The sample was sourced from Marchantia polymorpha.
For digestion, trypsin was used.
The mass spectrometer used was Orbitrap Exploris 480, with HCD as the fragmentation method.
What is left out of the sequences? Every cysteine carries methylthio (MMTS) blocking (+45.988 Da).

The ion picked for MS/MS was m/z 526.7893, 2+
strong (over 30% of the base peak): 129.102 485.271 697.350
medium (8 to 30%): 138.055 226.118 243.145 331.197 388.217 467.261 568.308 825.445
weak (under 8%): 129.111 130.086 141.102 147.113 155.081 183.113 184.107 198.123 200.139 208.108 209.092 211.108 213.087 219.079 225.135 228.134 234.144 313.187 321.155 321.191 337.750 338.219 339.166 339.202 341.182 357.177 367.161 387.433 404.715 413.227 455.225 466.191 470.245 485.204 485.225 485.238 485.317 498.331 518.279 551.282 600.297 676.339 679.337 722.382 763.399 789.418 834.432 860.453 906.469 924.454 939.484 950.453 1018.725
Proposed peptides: {"INKPDPGPSK": "99%"}
PTMs: none; Chemical formula: C46H77N13O15; Theoretical neutral mass: 1051.5662 Da; Mass error: -2.1 ppm; Share of listed intensity explained: 77%; Bond coverage: 9 of 9; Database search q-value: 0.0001; Precursor neutral mass: 1051.564 Da; Order not shown by the fragments: none
Labelled peaks: {"y1-H2O": 129.102, "y1-NH3": 130.086, "y1": 147.113, "int PG": 155.081, "a2": 200.139, "b2-NH3": 211.108, "int PD": 213.087, "b2": 228.134, "y2": 234.144, "int NK": 243.145, "y3-H2O": 313.187, "y3": 331.197, "b3-H2O": 338.219, "int PGPS": 339.166, "b3-NH3": 339.202, "int KPD": 341.182, "int PDPG": 367.161, "y4": 388.217, "y8-NH3++": 404.715, "y8++": 413.227, "int NKPD": 455.225, "y5-H2O": 467.261, "y9++": 470.245, "y5": 485.271, "parent-NH3++": 518.279, "b5-NH3": 551.282, "b5": 568.308, "y6": 600.297, "y7-H2O": 679.337, "y7": 697.350, "b7": 722.382, "y8": 825.445, "b9": 906.469, "y9": 939.484}